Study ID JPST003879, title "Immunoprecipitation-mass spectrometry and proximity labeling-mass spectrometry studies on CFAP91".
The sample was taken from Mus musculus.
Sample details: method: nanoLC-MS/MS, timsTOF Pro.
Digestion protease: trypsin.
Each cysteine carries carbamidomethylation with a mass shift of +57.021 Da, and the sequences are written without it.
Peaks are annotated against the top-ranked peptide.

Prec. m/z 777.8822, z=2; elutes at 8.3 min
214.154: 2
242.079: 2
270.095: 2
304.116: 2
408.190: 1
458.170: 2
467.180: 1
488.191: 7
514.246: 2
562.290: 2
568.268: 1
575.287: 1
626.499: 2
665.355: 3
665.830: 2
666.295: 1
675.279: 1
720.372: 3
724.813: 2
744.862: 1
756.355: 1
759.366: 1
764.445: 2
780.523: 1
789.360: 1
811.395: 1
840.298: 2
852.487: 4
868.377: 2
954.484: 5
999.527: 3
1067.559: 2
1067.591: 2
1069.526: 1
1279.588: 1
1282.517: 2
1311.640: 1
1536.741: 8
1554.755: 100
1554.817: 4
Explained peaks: 665.355 [y6], 954.484 [y9 +STT], 1067.559 [y10 +L], 1311.640 [y12 +ED], 720.372 [y13++ +K], 488.191 [b4], 789.360 [b7 +LST], 1554.755 [precursor]
Putative peptide: DKEDLSTTNSGLFK
Match confidence: good
Runners-up: none close
PTMs: none
Chemical formula: C66H107N17O26
Intensity explained: 66%
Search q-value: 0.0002
Source protein: Calcium-binding and spermatid-specific protein 1 (Cabs1, Q8C633)
Order not fixed by the main ion series: E3-D4, S6-T7, N9-K14